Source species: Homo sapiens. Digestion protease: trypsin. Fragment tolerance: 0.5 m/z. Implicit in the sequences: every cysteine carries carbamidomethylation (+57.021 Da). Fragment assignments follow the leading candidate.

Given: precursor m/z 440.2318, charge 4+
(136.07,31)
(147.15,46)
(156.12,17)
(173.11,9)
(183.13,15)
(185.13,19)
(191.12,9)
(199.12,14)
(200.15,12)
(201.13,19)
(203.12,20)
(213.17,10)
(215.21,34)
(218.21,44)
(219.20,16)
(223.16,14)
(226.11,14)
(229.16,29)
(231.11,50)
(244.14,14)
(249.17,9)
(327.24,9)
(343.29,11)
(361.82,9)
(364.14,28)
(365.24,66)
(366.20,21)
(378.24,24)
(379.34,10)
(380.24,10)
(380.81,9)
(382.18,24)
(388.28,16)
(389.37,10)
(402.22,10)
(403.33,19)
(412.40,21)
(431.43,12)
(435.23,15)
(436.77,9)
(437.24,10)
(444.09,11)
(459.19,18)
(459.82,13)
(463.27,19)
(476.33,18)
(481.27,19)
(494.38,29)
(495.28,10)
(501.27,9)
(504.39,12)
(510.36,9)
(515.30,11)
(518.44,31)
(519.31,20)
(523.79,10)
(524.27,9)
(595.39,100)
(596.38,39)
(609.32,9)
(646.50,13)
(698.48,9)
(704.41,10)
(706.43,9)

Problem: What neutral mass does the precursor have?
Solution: 1756.898 Da. Working: subtract the proton mass 1.00728 from the m/z, then multiply by 4.

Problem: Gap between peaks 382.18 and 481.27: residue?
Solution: The interval measures 99.09 and matches valine (V), residue mass 99.07.

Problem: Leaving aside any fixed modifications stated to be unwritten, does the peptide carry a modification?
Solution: No, there is none to report.

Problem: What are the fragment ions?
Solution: y1 (147.15) | y2 (218.21) | b6^2+ (361.82) | b3-H2O (364.14) | y3 (365.24) | y3 isotope (366.20) | b3 (382.18) | y7^2+ (412.40) | b4-H2O (463.27) | y4-H2O (476.33) | b4 (481.27) | y4 (494.38) | y4 isotope (495.28) | y5 (595.39) | y5 isotope (596.38) | b5 (609.32) | b6-H2O (704.41)

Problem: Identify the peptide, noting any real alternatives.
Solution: EDHVKLVNEVTEFAK
Match confidence: 99%
Competing matches: n/a